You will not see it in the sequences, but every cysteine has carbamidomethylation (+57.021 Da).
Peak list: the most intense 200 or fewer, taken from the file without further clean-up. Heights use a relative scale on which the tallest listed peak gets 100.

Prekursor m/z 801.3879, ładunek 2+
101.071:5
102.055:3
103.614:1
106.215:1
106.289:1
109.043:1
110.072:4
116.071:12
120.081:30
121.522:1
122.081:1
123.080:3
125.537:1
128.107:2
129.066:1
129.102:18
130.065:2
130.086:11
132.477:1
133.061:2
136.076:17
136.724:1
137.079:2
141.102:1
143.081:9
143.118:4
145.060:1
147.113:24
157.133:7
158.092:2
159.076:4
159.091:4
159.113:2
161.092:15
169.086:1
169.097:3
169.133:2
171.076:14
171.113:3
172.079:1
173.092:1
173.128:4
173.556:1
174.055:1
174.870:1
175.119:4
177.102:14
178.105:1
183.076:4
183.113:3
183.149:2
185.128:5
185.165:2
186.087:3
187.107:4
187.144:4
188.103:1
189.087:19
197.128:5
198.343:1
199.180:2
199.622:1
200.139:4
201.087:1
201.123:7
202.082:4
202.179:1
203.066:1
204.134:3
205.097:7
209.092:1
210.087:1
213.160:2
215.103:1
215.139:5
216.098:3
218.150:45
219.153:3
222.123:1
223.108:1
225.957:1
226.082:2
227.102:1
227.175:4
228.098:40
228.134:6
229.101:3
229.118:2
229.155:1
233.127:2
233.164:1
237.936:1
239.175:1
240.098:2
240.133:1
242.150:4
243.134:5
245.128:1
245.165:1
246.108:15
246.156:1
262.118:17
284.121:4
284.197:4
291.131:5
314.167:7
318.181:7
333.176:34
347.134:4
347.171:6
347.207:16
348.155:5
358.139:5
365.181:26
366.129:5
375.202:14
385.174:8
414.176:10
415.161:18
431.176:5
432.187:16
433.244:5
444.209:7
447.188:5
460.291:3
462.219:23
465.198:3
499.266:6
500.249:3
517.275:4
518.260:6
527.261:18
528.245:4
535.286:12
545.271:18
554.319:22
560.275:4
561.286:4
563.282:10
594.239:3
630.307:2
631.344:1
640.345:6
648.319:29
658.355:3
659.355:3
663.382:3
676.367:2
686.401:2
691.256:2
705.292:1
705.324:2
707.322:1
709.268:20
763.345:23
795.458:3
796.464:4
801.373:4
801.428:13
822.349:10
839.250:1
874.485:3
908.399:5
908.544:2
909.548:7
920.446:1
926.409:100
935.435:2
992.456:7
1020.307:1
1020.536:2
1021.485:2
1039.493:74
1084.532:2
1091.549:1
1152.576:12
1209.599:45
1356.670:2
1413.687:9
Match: STGFGLIYDSVEN[+0.9840]AK - near certain
PTMs: deamidation on N13
Chemical formula: C71H108N16O26
Mass error: -0.5 ppm
Backbone bonds with an ion: 13 of 14
Observed mass: 1600.761 Da
Order not shown by the fragments: S1-T2
Peaks accounted for:
y1: 147.113
y2: 218.150
y3: 333.176
y4: 462.219
y5: 561.286
y6: 648.319
y7: 763.345
y8: 926.409
y9: 1039.493
y10: 1152.576
y11: 1209.599
y12: 1356.670
y13: 1413.687
b2: 189.087
b3: 246.108
b6: 563.282
b7: 676.367
y1-H2O: 129.102
y1-NH3: 130.086
y2-H2O: 200.139
y2-NH3: 201.123
y4-H2O: 444.209
y6-H2O: 630.307
y8-H2O: 908.399
y9-H2O: 1021.485
b2-H2O: 171.076
b3-H2O: 228.098
b5-H2O: 432.187
b6-H2O: 545.271
b7-H2O: 658.355
a2: 161.092
a6: 535.286
internal-GL-CO: 143.118
internal-TG: 159.076
internal-SV-CO: 159.113
internal-SV-H2O: 169.097
internal-GL: 171.113
internal-GF-CO: 177.102
internal-SV: 187.107
internal-LI-CO: 199.180
internal-DS: 203.066
internal-GF: 205.097
internal-LI: 227.175
internal-VE: 229.118
internal-GFG: 262.118
internal-GLI: 284.197
internal-FGL: 318.181
internal-YDS: 366.129
internal-GFGL: 375.202
internal-DSVE: 431.176
internal-YDSV: 465.198
immonium E: 102.055
immonium F: 120.081
immonium Y: 136.076
immonium Y 13C: 137.079
b2-H2O 13C: 172.079
internal-GF-CO 13C: 178.105
y2 13C: 219.153
b3-H2O 13C: 229.101

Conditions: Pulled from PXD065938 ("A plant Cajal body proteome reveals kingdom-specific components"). The sample under study is from Nicotiana benthamiana. Conditions of this sample: material: leaf; extract: streptavidin-enriched biotinylated proteins; treatment: biotin labelling; method: Q Exactive HF, top7; pooled peak list. Enzyme used for proteolysis: trypsin. Charge deconvolution was applied to those fragments whose charge was readable.